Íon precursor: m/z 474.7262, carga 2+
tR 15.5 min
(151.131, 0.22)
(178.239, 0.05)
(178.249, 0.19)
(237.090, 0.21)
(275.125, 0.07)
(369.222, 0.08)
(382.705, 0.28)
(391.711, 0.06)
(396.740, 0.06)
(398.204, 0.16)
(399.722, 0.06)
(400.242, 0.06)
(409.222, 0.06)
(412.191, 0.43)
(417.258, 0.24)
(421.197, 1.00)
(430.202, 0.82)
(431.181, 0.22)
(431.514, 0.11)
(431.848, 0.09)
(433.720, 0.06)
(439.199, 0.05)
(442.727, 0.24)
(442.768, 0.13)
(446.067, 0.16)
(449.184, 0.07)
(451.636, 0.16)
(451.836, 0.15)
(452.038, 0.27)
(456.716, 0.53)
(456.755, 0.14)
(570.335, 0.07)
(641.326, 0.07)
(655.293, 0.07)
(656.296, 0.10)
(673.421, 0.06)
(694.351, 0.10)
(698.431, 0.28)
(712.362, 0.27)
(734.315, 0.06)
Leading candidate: TLHTSTAM[Oxidation]A, confident, 99%
PTMs: oxidation on M8; Chemical formula: C38H65N11O15S; Theoretical neutral mass: 947.4382 Da; Backbone bonds with an ion: 4 of 8; Measured neutral mass: 947.438 Da
Labelled peaks: 237.090 is y2 | 421.197 is b8-H2O^2 | 430.202 is b8^2 | 442.727 is precursor-CH4SO^2 | 641.326 is b6 | 694.351 is b7-H2O | 712.362 is b7 | 734.315 is y7

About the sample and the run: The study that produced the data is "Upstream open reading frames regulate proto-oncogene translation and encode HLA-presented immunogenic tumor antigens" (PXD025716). Biological source: Homo sapiens. Sample details: material: CD34-enriched hematopoietic progenitor cells from mobilized blood; clinical group: benign (no hematological malignancy); extract: HLA class I peptides (W6/32 immunoaffinity); method: nano-LC-MS/MS, Orbitrap Fusion Lumos, CID, positive. The samples were not digested with a protease. Method used for fragmentation: CID.